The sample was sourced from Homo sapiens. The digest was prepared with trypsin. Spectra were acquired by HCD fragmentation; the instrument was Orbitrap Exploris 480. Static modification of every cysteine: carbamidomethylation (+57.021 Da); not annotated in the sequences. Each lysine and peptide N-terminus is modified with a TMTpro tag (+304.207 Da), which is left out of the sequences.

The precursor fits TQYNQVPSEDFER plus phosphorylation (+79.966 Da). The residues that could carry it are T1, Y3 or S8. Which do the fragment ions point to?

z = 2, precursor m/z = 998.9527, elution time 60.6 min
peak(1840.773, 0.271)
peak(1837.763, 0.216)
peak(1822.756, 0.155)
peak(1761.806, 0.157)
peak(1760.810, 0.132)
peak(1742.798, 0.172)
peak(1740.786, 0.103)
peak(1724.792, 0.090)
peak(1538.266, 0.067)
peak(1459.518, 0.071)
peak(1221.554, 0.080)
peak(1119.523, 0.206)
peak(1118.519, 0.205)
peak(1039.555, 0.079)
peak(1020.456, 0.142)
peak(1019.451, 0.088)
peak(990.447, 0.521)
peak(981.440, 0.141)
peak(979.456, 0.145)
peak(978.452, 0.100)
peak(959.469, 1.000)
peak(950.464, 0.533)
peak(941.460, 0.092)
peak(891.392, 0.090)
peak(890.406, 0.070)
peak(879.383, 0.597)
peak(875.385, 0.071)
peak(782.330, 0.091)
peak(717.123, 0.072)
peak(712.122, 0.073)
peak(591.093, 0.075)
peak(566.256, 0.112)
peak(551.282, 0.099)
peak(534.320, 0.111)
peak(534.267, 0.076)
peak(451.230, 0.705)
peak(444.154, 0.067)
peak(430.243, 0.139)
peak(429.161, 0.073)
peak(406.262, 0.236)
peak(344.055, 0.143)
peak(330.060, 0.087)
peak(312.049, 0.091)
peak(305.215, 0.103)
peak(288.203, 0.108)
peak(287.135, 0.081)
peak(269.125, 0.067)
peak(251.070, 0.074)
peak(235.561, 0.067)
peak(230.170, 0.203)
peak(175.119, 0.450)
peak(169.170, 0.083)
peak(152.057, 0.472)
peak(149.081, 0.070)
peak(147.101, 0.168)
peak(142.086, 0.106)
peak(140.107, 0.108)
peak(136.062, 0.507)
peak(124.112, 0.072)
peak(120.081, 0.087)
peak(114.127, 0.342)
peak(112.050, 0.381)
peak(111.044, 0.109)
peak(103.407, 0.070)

The modification is assigned to Y3: TQY(ph)NQVPSEDFER. The signal assigned to b1 at 406.262 and b2 at 534.320 is compatible with Y3 and not with T1. Judged by y7 at 879.383, y8 at 978.452 and b6 at 1118.519, the fit is to Y3 and not to S8.

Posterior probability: 99%
Peak labels:
y1 +R 175.119
y3 +FE 451.230
y4 +D 566.256
y6 +SE 782.330
y7 +P 879.383
y8 +V 978.452
b1 +T 406.262
b2 +Q 534.320
b4 +Y(ph)N 891.392
b5 +Q 1019.451
b6 +V 1118.519
y2-NH3 287.135
p-NH3²⁺ 990.447
int. PSED 429.161
imm F 120.081
whole tag 305.215
b6 M+1 1119.523